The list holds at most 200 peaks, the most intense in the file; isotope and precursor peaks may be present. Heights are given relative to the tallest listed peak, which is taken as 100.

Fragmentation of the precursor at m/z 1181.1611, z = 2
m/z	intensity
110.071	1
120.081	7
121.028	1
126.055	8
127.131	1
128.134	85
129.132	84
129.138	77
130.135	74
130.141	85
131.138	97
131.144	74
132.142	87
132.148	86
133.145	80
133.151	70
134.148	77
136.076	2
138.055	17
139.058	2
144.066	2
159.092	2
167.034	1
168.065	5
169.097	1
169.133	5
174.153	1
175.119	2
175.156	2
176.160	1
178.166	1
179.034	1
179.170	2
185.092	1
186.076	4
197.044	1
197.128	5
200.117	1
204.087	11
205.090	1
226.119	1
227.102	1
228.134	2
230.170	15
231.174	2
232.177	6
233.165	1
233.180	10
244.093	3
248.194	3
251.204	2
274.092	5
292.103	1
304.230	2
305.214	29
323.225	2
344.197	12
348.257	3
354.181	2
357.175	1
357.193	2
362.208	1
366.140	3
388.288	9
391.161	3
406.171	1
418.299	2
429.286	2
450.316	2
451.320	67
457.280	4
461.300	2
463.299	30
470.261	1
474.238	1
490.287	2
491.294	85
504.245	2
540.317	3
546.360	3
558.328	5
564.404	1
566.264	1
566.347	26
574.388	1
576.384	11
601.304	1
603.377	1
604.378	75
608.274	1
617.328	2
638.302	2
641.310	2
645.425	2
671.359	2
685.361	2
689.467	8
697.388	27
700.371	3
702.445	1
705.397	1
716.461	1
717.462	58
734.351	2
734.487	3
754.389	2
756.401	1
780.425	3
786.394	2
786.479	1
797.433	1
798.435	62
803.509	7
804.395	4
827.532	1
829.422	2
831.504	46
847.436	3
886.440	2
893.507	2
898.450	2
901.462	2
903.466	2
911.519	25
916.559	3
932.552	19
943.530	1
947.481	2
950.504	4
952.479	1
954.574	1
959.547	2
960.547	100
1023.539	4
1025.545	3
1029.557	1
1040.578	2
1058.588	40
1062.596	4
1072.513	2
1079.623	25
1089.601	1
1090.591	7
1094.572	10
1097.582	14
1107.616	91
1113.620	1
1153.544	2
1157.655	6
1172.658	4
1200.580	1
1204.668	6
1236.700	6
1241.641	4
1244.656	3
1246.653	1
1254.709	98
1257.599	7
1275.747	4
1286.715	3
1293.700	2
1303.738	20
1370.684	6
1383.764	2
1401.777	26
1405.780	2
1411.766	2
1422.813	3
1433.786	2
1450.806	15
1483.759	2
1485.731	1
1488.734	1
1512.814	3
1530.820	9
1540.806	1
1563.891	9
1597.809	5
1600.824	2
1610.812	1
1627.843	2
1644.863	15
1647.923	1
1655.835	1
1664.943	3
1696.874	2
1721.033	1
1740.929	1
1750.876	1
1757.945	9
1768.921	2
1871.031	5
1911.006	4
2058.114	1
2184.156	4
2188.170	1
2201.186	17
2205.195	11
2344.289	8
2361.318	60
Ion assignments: y1 +K[TMTpro] (451.320), y2 +D (566.347), y3 +M (697.388), y4 +T (798.435), y5 +I (911.519), y6 +F (1058.588), y7 +V (1157.655), y8 +P (1254.709), y9 +F (1401.777), y10 +E (1530.820), y11 +N (1644.863), y12 +L (1757.945), y13 +L (1871.031), b1 +[TMTpro]-W (491.294), b2 +L (604.378), b3 +L (717.462), b4 +N (831.504), b5 +E (960.547), b6 +F (1107.616), b7 +P (1204.668), b8 +V (1303.738), b9 +F (1450.806), b10 +I (1563.891), b11 +T (1664.943), b13 +MD (1911.006), y4-H2O (780.425), y5-H2O (893.507), y6-H2O (1040.578), y8-H2O (1236.700), y9-H2O (1383.764), y10-H2O (1512.814), y11-NH3 (1627.843), y12-NH3 (1740.929), b5-NH3 (943.530), b6-H2O (1089.601), b6-NH3 (1090.591), b8-NH3 (1286.715), b9-NH3 (1433.786), b11-NH3 (1647.923), a1 (463.299), a2 (576.384), a3 (689.467), a4 (803.509), a5 (932.552), a6 (1079.623), a8 (1275.747), a9 (1422.813), parent-NH3^2+ (1172.658), parent (2361.318), int. PV-CO (169.133), int. PV (197.128), int. LN (228.134), int. NE (244.093), int. FPV (344.197), int. LNE (357.175), int. FIT (362.208), int. NEF (391.161), int. PVFI (457.280), int. LLNE (470.261), int. LNEF (504.245), int. PVFIT (558.328), Imm-F (120.081), Imm-W (159.092), tag ion (305.214), reporter (127.131), reporter (128.134), reporter (129.132), reporter (129.138), reporter (130.135), reporter (130.141), reporter (131.138), reporter (131.144), reporter (132.142), reporter (132.148), reporter (133.145), reporter (133.151), reporter (134.148)
ID: [TMTpro]-WLLNEFPVFITMDK[TMTpro] (99%)
Mods: a TMTpro tag on the N-terminus and a TMTpro tag on K14
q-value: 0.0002
Residues whose order the peaks leave open: none

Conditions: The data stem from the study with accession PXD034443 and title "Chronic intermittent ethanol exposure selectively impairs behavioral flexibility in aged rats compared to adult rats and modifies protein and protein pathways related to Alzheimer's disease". Organism: Rattus norvegicus. The sample: material: hippocampus; time: aged (70 weeks old at start); tmt mix: ethanol gavage and water gavage rats; fraction: 22. Cleaved with trypsin. These spectra were measured on Q Exactive HF.